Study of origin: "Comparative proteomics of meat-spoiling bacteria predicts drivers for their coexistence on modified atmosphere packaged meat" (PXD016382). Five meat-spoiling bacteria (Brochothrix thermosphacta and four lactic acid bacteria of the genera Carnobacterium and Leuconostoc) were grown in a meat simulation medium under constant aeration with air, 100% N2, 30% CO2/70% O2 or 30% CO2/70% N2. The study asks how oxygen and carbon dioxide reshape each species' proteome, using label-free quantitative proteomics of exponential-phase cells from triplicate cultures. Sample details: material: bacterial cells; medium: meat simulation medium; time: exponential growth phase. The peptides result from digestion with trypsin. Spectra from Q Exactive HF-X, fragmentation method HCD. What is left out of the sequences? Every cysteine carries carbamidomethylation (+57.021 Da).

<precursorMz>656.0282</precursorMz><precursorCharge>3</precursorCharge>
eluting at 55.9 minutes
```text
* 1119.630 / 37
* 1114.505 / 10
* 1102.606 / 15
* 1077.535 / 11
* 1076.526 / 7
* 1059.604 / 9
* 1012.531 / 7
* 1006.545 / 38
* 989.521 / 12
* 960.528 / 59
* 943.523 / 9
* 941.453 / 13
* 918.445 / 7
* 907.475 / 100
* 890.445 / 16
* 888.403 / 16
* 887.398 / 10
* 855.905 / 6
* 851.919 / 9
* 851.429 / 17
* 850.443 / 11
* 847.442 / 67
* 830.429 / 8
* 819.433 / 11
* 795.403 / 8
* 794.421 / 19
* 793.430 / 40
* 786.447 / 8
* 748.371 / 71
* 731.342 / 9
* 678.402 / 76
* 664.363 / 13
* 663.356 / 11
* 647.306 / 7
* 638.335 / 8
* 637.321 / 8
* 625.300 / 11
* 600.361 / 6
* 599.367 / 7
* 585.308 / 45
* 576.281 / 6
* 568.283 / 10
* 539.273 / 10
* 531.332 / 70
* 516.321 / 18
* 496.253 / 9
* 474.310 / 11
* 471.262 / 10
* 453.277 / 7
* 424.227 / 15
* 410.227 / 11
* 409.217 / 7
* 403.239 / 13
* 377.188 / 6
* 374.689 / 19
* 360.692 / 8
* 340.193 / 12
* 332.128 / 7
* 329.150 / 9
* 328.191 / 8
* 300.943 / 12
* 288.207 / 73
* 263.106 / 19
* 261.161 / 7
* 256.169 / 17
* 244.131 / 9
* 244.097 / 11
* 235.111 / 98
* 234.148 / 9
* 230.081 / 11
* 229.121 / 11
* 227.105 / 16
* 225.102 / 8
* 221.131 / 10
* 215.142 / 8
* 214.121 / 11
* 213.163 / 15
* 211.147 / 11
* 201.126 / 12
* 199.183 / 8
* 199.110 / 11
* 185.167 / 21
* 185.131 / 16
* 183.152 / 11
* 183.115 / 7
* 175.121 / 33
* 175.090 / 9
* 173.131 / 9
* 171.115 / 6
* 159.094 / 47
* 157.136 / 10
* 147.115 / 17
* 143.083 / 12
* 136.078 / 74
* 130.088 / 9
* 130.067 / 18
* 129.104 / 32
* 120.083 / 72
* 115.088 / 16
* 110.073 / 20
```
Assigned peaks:
mz,ion
175.121,y1
288.207,y2
474.310,y4
531.332,y5
678.402,y6
793.430,y7
907.475,y8
1006.545,y9
1119.630,y10
244.131,b2
471.262,b5
585.308,b6
748.371,b7
374.689,b7++
847.442,b8
424.227,b8++
960.528,b9
1059.604,b10
890.445,y8-NH3
989.521,y9-NH3
1102.606,y10-NH3
227.105,b2-NH3
568.283,b6-NH3
731.342,b7-NH3
171.115,int AV
185.167,int VL-CO
213.163,int VL
214.121,int VN
230.081,int ND
235.111,int DF-CO
244.097,int DGA
263.106,int DF
329.150,int VND
377.188,int VNY
120.083,Imm-F
136.078,Imm-Y
Putative peptide: KDGAVNYVLVNDFGSVIR [99%]
Elemental formula: C88H140N24O27
Precursor error: +15.6 ppm
Intensity explained: 63%
Cleavages seen: 13 of 17
Taxon: Carnobacterium maltaromaticum
Residues the ladder does not order: K1-D2, G3-V5, S15-V16